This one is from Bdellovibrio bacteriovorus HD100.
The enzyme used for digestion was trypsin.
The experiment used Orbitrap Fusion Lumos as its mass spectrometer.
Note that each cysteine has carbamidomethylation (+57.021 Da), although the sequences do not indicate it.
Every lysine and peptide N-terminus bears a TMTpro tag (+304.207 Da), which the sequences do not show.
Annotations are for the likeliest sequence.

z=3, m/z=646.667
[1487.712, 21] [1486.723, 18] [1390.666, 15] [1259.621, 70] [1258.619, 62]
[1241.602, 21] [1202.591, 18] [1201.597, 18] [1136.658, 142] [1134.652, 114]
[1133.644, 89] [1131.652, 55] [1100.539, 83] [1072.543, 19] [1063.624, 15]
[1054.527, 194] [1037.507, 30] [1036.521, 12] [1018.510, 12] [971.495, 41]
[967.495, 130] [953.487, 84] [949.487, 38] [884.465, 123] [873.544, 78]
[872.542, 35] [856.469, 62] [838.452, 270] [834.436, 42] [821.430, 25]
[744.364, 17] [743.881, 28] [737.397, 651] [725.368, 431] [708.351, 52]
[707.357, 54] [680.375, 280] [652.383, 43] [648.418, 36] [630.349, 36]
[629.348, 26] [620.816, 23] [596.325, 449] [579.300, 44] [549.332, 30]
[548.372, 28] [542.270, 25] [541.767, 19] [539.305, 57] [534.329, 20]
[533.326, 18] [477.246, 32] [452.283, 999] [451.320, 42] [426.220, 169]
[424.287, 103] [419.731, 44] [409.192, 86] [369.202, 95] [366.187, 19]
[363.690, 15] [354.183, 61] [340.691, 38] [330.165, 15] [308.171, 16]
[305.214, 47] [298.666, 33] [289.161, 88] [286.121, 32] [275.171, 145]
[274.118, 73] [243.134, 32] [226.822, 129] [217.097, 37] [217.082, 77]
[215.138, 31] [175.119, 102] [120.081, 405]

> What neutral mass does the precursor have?
1936.979 Da, found by subtracting 1.00728 from the m/z and multiplying the difference by 3.

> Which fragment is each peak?
y(1) 175.119, y(2) 289.161, y(3) 426.220, y(4) 539.305, y(5) 596.325, y(5)++ 298.666, y(6) 725.368, y(7) 838.452, y(7)++ 419.731, y(8) 967.495, y(9) 1054.527, y(10) 1201.597, y(11) 1258.619, b(1) 452.283, b(2) 549.332, b(3) 680.375, b(4) 737.397, b(5) 884.465, b(6) 971.495, b(7) 1100.539, y(3)-NH3 409.192, y(5)-NH3 579.300, y(6)-H2O 707.357, y(6)-H2O++ 354.183, y(7)-NH3 821.430, y(8)-H2O 949.487, y(9)-H2O 1036.521, y(9)-NH3 1037.507, b(6)-H2O 953.487, a(1) 424.287, a(3) 652.383, a(5) 856.469, a(7) 1072.543, int. EL-CO 215.138, int. SE 217.082, int. EL 243.134, int. PMG 286.121, int. GIH 308.171, int. SEL 330.165, imm. F 120.081, whole tag 305.214, y(10) iso1 1202.591, y(11) iso1 1259.621

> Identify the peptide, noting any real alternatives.
FPMGFSELEGIHNR [99%]

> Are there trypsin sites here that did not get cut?
None were missed.

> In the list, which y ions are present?
y1, y2, y3, y4, y5, y6, y7, y8, y9, y10 and y11.